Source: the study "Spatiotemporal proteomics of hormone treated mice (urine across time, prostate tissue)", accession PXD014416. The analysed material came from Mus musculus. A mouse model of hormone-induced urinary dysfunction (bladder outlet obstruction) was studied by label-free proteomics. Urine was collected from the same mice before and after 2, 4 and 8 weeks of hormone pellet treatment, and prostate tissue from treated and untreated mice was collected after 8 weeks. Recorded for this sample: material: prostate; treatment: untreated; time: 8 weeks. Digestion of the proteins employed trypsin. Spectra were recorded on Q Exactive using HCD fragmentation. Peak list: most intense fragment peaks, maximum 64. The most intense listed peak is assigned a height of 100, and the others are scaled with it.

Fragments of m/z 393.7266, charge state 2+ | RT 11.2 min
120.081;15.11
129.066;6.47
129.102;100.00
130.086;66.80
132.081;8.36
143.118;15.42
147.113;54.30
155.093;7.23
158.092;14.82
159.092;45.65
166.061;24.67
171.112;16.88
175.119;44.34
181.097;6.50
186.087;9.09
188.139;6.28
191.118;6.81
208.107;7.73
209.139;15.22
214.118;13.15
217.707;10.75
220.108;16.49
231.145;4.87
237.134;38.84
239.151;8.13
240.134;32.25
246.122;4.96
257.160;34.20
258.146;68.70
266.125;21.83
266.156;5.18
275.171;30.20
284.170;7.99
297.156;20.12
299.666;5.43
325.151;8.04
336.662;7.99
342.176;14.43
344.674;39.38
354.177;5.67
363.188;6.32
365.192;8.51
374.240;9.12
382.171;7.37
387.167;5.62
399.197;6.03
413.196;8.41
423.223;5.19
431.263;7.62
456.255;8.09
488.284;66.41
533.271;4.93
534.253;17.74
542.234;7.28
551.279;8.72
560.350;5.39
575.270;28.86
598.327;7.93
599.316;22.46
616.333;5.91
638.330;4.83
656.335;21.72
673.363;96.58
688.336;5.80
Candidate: LGQGGVQK
Confidence: almost certain, 99%
Modified residues: none; Molecular formula: C33H59N11O11; Calculated mass: 785.4396 Da; Mass error: -1.1 ppm; Bond coverage: 7 of 7; Precursor neutral mass: 785.439 Da
Assigned peaks:
120.081;15.11 [unknown]
129.066;6.47 [unknown]
129.102;100.00 [y1-H2O]
130.086;66.80 [y1-NH3]
132.081;8.36 [unknown]
143.118;15.42 [a2]
147.113;54.30 [y1]
155.093;7.23 [unknown]
158.092;14.82 [unknown]
159.092;45.65 [unknown]
166.061;24.67 [unknown]
171.112;16.88 [b2]
175.119;44.34 [unknown]
181.097;6.50 [unknown]
186.087;9.09 [unknown]
188.139;6.28 [unknown]
191.118;6.81 [unknown]
208.107;7.73 [unknown]
209.139;15.22 [unknown]
214.118;13.15 [internal GGV]
217.707;10.75 [unknown]
220.108;16.49 [unknown]
231.145;4.87 [unknown]
237.134;38.84 [unknown]
239.151;8.13 [unknown]
240.134;32.25 [unknown]
246.122;4.96 [unknown]
257.160;34.20 [y2-H2O]
258.146;68.70 [y2-NH3]
266.125;21.83 [unknown]
266.156;5.18 [unknown]
275.171;30.20 [y2]
284.170;7.99 [unknown]
297.156;20.12 [unknown]
299.666;5.43 [unknown]
325.151;8.04 [unknown]
336.662;7.99 [unknown]
342.176;14.43 [internal QGGV]
344.674;39.38 [unknown]
354.177;5.67 [unknown]
363.188;6.32 [unknown]
365.192;8.51 [unknown]
374.240;9.12 [y3]
382.171;7.37 [unknown]
387.167;5.62 [unknown]
399.197;6.03 [unknown]
413.196;8.41 [unknown]
423.223;5.19 [unknown]
431.263;7.62 [y4]
456.255;8.09 [unknown]
488.284;66.41 [y5]
533.271;4.93 [unknown]
534.253;17.74 [unknown]
542.234;7.28 [unknown]
551.279;8.72 [unknown]
560.350;5.39 [unknown]
575.270;28.86 [unknown]
598.327;7.93 [unknown]
599.316;22.46 [y6-NH3]
616.333;5.91 [unknown]
638.330;4.83 [unknown]
656.335;21.72 [y7-NH3]
673.363;96.58 [y7]
688.336;5.80 [unknown]